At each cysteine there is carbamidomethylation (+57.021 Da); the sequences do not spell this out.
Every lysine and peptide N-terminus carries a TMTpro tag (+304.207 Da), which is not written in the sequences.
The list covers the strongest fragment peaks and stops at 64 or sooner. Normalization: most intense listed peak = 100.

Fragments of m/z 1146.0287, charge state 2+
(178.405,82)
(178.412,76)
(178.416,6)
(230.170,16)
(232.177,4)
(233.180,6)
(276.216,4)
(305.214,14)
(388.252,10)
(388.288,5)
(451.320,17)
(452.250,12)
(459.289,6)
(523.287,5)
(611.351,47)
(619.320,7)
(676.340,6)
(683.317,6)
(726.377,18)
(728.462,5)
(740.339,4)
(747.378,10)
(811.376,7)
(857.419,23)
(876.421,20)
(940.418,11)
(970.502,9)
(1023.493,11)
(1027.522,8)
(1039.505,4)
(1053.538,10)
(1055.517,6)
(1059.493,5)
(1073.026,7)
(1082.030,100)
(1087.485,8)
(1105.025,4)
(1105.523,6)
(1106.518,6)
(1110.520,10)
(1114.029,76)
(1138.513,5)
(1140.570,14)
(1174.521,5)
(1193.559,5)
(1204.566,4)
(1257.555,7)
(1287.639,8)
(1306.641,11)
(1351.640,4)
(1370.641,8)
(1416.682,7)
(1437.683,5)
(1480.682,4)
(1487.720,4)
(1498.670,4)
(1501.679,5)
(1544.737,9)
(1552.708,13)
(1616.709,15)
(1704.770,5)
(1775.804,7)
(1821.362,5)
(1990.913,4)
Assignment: M[Oxidation]ACGAEFSM[Oxidation]IMDCK, probability 99%
Elemental formula: C82[13C]14H157N19[15N]4O30S5
Precursor mass error: +0.3 ppm
Matched intensity: 52%
Cleavages seen: 13 of 13
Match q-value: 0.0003
Species: Homo sapiens
Observed mass: 2290.043 Da
Residues the ladder does not order: none
Identified fragments:
(178.405,82) [?]
(178.412,76) [?]
(178.416,6) [?]
(230.170,16) [?]
(232.177,4) [?]
(233.180,6) [?]
(276.216,4) [?]
(305.214,14) [whole tag]
(388.252,10) [?]
(388.288,5) [?]
(451.320,17) [y1]
(452.250,12) [b1]
(459.289,6) [b2-CH4SO]
(523.287,5) [b2]
(611.351,47) [y2]
(619.320,7) [b3-CH4SO]
(676.340,6) [b4-CH4SO]
(683.317,6) [b3]
(726.377,18) [y3]
(728.462,5) [?]
(740.339,4) [b4]
(747.378,10) [b5-CH4SO]
(811.376,7) [b5]
(857.419,23) [y4]
(876.421,20) [b6-CH4SO]
(940.418,11) [b6]
(970.502,9) [y5]
(1023.493,11) [b7-CH4SO]
(1027.522,8) [?]
(1039.505,4) [?]
(1053.538,10) [y6-CH4SO]
(1055.517,6) [?]
(1059.493,5) [a7]
(1073.026,7) [?]
(1082.030,100) [?]
(1087.485,8) [b7]
(1105.025,4) [?]
(1105.523,6) [?]
(1106.518,6) [?]
(1110.520,10) [b8-CH4SO]
(1114.029,76) [precursor-CH4SO(2+)]
(1138.513,5) [?]
(1140.570,14) [y7-CH4SO]
(1174.521,5) [b8]
(1193.559,5) [?]
(1204.566,4) [y7]
(1257.555,7) [b9-CH4SO]
(1287.639,8) [y8-CH4SO]
(1306.641,11) [?]
(1351.640,4) [y8]
(1370.641,8) [b10-CH4SO]
(1416.682,7) [y9-CH4SO]
(1437.683,5) [?]
(1480.682,4) [y9]
(1487.720,4) [y10-CH4SO]
(1498.670,4) [?]
(1501.679,5) [b11-CH4SO]
(1544.737,9) [y11-CH4SO]
(1552.708,13) [?]
(1616.709,15) [b12-CH4SO]
(1704.770,5) [y12-CH4SO]
(1775.804,7) [y13-CH4SO]
(1821.362,5) [?]
(1990.913,4) [?]

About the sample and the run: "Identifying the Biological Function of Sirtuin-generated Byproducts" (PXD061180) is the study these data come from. The material is from Homo sapiens. Sample conditions: strain: HCT116; material: cell lysate; extract: soluble fraction after 48-58 °C heat gradient; multiplexed treatments: water control, O-acetyl-ADP-ribose, ADP-ribose, nicotinamide, NAD, AMP (1 mM each). Enzyme used for proteolysis: trypsin. The fragmentation method was HCD, and the measurements were made on Orbitrap Fusion Lumos.